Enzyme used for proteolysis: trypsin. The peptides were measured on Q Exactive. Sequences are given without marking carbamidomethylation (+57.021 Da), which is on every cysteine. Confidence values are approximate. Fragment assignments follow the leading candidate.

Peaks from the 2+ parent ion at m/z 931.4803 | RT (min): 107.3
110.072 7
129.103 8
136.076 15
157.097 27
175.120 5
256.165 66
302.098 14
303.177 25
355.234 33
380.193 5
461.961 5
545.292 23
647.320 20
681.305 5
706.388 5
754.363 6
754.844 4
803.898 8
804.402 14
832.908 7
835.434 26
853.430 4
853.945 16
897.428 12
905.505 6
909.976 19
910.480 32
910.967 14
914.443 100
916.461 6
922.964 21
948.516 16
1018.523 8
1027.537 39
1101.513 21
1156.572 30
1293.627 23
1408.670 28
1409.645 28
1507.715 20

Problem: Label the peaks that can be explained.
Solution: 110.07 = immonium H, 129.10 = a1, 157.10 = b1, 175.12 = y1, 256.17 = b2, 303.18 = y2, 355.23 = b3, 380.19 = int(HEL), 647.32 = y11++, 706.39 = b6, 754.36 = y13++, 803.90 = y14++, 804.40 = y14++ M+1, 835.43 = b7, 853.43 = y15++, 897.43 = y8-NH3, 914.44 = y8, 922.96 = prec-NH3++, 948.52 = b8, 1027.54 = y9, 1156.57 = y10, 1293.63 = y11, 1408.67 = y12, 1507.72 = y13

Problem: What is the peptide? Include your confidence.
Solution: [+43.0058]-IVVVDHELPNQGSQQR
Certainty: fairly high

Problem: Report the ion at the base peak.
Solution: m/z: 914.443 | Ion: y8 | Description: the last 8 residues (PNQGSQQR), charge 1+

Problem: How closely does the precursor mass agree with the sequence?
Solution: Calculated m/z: 931.4794; error: +1.0 ppm.

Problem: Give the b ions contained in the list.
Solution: b1, b2, b3, b6, b7 and b8.

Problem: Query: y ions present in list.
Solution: y1, y2, y8, y9, y10, y11, y12, y13, y14 and y15.